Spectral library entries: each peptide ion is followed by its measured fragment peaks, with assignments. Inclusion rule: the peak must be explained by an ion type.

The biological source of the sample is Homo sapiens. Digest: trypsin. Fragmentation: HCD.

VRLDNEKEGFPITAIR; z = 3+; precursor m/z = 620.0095
120.081	96	b2-NH3^2
175.119	124	y1
183.149	128	internal-PI-CO
211.143	40	internal-PI
239.150	121	b2-NH3
240.133	48	internal-EK-H2O
256.176	65	b2
258.144	28	internal-EK
312.191	29	internal-PIT
335.715	106	y6^2
359.240	38	y3
383.228	57	internal-PITA
460.287	284	y4
483.753	123	b8-H2O^2
492.758	118	b8^2
521.269	42	b9^2
573.370	142	y5
598.330	155	b5
653.401	52	y6-NH3
670.423	999	y6
699.377	181	a6
710.348	29	b6-NH3
727.372	353	b6
817.490	78	y7
855.466	117	b7
874.512	334	y8
985.538	37	y9-H2O
1003.555	192	y9
1160.605	76	a10
1188.598	52	b10
Confidence in the match: almost certain